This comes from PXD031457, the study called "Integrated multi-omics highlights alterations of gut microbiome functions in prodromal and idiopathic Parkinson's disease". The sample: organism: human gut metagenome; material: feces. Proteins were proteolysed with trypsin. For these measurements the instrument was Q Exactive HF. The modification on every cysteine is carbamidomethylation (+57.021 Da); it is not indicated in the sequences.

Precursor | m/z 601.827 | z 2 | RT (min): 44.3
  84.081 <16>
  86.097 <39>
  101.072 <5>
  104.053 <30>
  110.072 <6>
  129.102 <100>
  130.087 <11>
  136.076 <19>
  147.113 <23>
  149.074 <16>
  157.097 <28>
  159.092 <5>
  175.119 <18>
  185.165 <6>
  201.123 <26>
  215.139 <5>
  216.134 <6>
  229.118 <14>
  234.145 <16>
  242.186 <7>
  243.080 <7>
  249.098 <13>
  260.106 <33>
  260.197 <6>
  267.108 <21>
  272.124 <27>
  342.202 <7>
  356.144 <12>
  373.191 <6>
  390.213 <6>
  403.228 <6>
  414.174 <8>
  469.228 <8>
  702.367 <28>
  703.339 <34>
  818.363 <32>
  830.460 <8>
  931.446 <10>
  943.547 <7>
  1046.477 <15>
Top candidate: MQLKPEEISK - very strong, 99%
PTMs: none | Share of listed intensity explained: 52% | Backbone bonds with an ion: 5 of 9 | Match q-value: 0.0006 | Stretches of unproven order: M1-Q2, P5-I8
Assignments: 84.081 [imm. K-NH3], 86.097 [imm. L/I], 101.072 [imm. Q], 104.053 [imm. M], 129.102 [y(1)-H2O], 130.087 [y(1)-NH3], 147.113 [y(1)], 216.134 [y(2)-H2O], 234.145 [y(2)], 243.080 [b(2)-NH3], 260.106 [b(2)], 356.144 [internal-PEE], 373.191 [b(3)], 469.228 [internal-PEEI], 702.367 [y(6)], 830.460 [y(7)], 943.547 [y(8)]